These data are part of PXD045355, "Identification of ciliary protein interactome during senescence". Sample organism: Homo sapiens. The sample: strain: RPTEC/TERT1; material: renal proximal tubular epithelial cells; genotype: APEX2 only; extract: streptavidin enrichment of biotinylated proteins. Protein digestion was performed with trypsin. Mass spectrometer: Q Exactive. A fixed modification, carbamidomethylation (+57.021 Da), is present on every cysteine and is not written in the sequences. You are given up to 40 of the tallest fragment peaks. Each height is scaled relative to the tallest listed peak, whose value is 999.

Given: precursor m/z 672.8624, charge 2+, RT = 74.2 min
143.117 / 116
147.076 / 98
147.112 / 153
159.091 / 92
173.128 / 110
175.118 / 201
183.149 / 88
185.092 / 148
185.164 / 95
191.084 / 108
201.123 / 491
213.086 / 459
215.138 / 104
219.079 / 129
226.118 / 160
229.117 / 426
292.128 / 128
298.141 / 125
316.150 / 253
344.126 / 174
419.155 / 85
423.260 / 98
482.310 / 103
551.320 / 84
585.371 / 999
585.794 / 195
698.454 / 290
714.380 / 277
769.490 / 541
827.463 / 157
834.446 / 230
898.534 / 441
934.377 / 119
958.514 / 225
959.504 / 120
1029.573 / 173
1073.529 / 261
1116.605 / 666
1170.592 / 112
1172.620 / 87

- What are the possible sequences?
  VESMEALPILSR (confidence 99%)

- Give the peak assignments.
  175.118 -> y1; 191.084 -> int. SM-CO; 201.123 -> a2; 219.079 -> int. SM; 229.117 -> b2; 298.141 -> b3-H2O; 316.150 -> b3; 419.155 -> int. SMEA; 585.371 -> y5; 698.454 -> y6; 769.490 -> y7; 898.534 -> y8; 1029.573 -> y9; 1116.605 -> y10

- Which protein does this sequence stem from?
  Calmodulin-regulated spectrin-associated protein 1 (CAMSAP1, Q5T5Y3), residues 1425 to 1436.

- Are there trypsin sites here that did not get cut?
  Zero missed sites.